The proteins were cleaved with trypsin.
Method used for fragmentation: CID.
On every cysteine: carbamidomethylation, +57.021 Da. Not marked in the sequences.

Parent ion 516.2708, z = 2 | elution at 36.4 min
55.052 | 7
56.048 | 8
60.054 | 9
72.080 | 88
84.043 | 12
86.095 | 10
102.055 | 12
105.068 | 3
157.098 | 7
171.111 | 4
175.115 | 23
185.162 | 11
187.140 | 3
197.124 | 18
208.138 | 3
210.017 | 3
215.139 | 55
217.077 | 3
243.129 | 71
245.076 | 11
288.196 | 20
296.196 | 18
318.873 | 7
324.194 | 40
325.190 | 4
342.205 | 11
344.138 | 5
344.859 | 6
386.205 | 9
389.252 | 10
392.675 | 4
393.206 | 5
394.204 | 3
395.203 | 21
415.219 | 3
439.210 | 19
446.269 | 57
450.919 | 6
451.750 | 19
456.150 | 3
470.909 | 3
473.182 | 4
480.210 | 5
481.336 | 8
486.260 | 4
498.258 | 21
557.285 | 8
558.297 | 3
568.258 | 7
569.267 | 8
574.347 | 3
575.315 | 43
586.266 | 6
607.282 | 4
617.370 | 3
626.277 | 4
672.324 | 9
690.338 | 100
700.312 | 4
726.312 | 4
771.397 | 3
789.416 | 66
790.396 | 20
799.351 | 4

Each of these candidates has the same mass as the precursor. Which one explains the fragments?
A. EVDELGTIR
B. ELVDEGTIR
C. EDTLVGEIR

It's B: ELVDEGTIR. b and y ion matches: 5 for A, 10 for B and 2 for C.

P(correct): 99%
Peak assignments: 72.08 is V immonium, 84.04 is E-H2O immonium, 86.10 is L/I immonium, 102.06 is a1, 215.14 is a2, 243.13 is b2, 245.08 is internal DE, 324.19 is b3-H2O, 342.21 is b3, 386.21 is y7-H2O²⁺, 389.25 is y3, 395.20 is y7²⁺, 439.21 is b4-H2O, 446.27 is y4, 451.75 is y8²⁺, 558.30 is y5-NH3, 568.26 is b5-H2O, 575.32 is y5, 586.27 is b5, 672.32 is y6-H2O, 690.34 is y6, 771.40 is y7-H2O, 789.42 is y7